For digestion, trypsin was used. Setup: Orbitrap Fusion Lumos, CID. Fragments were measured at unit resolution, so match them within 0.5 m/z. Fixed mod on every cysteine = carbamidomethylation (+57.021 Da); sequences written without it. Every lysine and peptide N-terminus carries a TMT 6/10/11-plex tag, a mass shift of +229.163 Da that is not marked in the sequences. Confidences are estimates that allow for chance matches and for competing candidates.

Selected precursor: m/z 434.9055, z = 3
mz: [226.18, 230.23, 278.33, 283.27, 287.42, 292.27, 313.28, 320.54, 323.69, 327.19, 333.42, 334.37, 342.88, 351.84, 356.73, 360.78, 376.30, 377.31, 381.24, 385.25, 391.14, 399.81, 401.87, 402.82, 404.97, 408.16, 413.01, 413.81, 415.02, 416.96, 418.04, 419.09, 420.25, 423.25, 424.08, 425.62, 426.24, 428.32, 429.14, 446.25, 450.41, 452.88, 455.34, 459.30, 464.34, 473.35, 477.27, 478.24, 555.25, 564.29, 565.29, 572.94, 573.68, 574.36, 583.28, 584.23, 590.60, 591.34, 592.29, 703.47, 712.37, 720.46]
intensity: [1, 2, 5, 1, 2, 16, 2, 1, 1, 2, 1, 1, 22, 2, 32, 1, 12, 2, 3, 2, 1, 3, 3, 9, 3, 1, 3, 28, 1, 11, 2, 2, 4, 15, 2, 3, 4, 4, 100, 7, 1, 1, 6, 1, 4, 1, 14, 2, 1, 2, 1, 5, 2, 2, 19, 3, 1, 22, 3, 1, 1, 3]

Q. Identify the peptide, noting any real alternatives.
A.
1. SEHENTK (0.99)

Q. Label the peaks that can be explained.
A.
mz,ion
376.30,y1 +K
477.27,y2 +T
591.34,y3 +N
720.46,y4 +E
446.25,b2 +SE
583.28,b3 +H
292.27,b3^2
356.73,b4^2 +E
413.81,b5^2 +N
464.34,b6^2 +T
428.32,b2-H2O
377.31,y1 13C
478.24,y2 13C
584.23,b3 13C
592.29,y3 13C

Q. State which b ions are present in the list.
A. b2, b3, b4, b5 and b6.

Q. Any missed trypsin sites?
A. No, none.

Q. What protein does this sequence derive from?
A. Serotransferrin (Tf, P12346), residues 31 to 37 (shared; other genes: 1).